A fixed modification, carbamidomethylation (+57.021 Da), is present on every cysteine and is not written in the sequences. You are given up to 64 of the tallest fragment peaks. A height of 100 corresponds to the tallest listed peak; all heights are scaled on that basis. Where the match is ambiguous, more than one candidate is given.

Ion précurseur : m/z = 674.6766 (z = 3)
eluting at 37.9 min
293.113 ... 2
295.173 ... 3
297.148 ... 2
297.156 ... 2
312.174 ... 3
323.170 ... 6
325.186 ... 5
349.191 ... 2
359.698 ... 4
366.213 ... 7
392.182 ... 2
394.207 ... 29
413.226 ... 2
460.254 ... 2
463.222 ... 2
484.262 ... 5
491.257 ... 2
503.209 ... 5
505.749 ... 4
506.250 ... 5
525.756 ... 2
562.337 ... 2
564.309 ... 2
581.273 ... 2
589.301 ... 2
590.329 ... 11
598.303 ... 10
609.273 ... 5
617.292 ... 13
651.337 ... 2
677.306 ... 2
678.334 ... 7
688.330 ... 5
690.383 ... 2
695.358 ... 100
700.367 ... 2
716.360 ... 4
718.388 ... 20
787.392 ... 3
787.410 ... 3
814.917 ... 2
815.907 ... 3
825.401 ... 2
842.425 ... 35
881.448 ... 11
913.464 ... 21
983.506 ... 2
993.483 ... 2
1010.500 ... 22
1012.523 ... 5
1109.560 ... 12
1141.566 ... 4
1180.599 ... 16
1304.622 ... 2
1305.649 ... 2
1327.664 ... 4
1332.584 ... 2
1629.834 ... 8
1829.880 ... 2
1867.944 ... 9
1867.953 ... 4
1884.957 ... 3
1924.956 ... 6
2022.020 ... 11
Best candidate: PGPAAPVQYEVAFPNATHR (confident)
Mods: none
Molecular formula: C92H136N26O26
Calculated monoisotopic mass: 2021.0119 Da
Precursor error: -1.9 ppm
Matched intensity: 84%
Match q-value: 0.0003
Source protein: M61 glycyl aminopeptidase (CCNA_02622, A0A0H3CCL1)
Protein positions: 24-42
Precursor neutral mass: 2021.008 Da
Peptide ends: one end was not made by the enzyme
Order not shown by the fragments: P3-A4, H18-R19
Matched peaks: 695.358 = y6, 842.425 = y7, 394.207 = b5, 1010.500 = b10, 913.464 = y8, 718.388 = b8, 1180.599 = b12, 617.292 = internal-PVQYE, 1109.560 = b11, 590.329 = b7, 881.448 = b9, 2022.020 = parent, 598.303 = y5, 1867.944 = y17, 366.213 = a5, 678.334 = y6-NH3, 1924.956 = y18, 323.170 = b4, 1012.523 = y9, 325.186 = internal-PVQ, 484.262 = y4, 1327.664 = b13, 1141.566 = y10, 716.360 = internal-PVQYEV, 312.174 = y2, 295.173 = a4, 564.309 = internal-PAAPVQ, 293.113 = internal-YE, 814.917 = y14(2+), 297.156 = internal-GPAA, 1304.622 = y11, 700.367 = b8-H2O, 491.257 = b6, 581.273 = y5-NH3, 825.401 = y7-NH3, 413.226 = y3, 562.337 = a7, 1829.880 = b18-H2O, 392.182 = internal-YEV

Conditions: The sample was taken from Caulobacter vibrioides NA1000. Conditions of this sample: strain: NA1000; material: whole cells. Enzyme: trypsin. For these measurements the instrument was timsTOF Pro.